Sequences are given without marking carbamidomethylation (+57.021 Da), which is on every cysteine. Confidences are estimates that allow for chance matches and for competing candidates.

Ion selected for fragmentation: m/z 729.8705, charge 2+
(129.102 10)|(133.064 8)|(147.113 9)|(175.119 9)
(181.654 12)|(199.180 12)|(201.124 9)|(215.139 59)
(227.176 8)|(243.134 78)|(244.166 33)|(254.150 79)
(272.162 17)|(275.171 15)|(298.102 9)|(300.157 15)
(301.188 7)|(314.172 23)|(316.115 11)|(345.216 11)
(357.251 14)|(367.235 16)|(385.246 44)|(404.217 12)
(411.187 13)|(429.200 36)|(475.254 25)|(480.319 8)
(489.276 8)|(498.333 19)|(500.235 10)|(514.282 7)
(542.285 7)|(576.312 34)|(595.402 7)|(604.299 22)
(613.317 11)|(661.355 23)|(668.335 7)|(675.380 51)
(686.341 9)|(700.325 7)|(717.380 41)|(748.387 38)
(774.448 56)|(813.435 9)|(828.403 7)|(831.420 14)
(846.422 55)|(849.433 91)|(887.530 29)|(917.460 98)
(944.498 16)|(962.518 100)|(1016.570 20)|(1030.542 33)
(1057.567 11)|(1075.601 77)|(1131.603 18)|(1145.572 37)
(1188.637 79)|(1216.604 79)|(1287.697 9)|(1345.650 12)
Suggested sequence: LEADLAELEAEGAK
ID confidence: almost certain
PTMs: none | Theoretical neutral mass: 1457.7250 Da | Error: +1.0 ppm | Explained intensity: 41% | Protein match: DNA-directed RNA polymerase subunit beta' (rpoC, P9WGY7) | Location: 177-190 | Species: Mycobacterium tuberculosis
Annotated peaks:
(129.102 10) [y1-H2O]|(133.064 8) [unassigned]|(147.113 9) [y1]|(175.119 9) [unassigned]
(181.654 12) [unassigned]|(199.180 12) [unassigned]|(201.124 9) [y2-NH3]|(215.139 59) [a2]
(227.176 8) [unassigned]|(243.134 78) [b2]|(244.166 33) [unassigned]|(254.150 79) [unassigned]
(272.162 17) [unassigned]|(275.171 15) [y3]|(298.102 9) [int EAD-H2O]|(300.157 15) [int ADL]
(301.188 7) [unassigned]|(314.172 23) [b3]|(316.115 11) [int EAD]|(345.216 11) [unassigned]
(357.251 14) [unassigned]|(367.235 16) [unassigned]|(385.246 44) [unassigned]|(404.217 12) [y4]
(411.187 13) [b4-H2O]|(429.200 36) [b4]|(475.254 25) [y5]|(480.319 8) [unassigned]
(489.276 8) [unassigned]|(498.333 19) [unassigned]|(500.235 10) [unassigned]|(514.282 7) [unassigned]
(542.285 7) [b5]|(576.312 34) [unassigned]|(595.402 7) [unassigned]|(604.299 22) [y6]
(613.317 11) [b6]|(661.355 23) [unassigned]|(668.335 7) [unassigned]|(675.380 51) [unassigned]
(686.341 9) [unassigned]|(700.325 7) [unassigned]|(717.380 41) [y7]|(748.387 38) [unassigned]
(774.448 56) [unassigned]|(813.435 9) [unassigned]|(828.403 7) [unassigned]|(831.420 14) [unassigned]
(846.422 55) [y8]|(849.433 91) [unassigned]|(887.530 29) [unassigned]|(917.460 98) [y9]
(944.498 16) [unassigned]|(962.518 100) [unassigned]|(1016.570 20) [unassigned]|(1030.542 33) [y10]
(1057.567 11) [unassigned]|(1075.601 77) [unassigned]|(1131.603 18) [unassigned]|(1145.572 37) [y11]
(1188.637 79) [unassigned]|(1216.604 79) [y12]|(1287.697 9) [unassigned]|(1345.650 12) [y13]
Probable second peptide in the scan: ASIIILTSGTTGTPK, charge 2, m/z 730.42; its peaks: 244.166 -> y2 | 272.162 -> b3 | 345.216 -> y3 | 385.246 -> b4 | 498.333 -> b5 | 661.355 -> y7 | 748.387 -> y8 | 849.433 -> y9 | 962.518 -> y10 | 1075.601 -> y11

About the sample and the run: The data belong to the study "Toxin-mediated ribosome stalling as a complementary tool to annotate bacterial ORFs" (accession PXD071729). Taxonomy: Mycobacterium tuberculosis H37Rv. The peptides result from digestion with trypsin. Which instrument? Orbitrap Eclipse.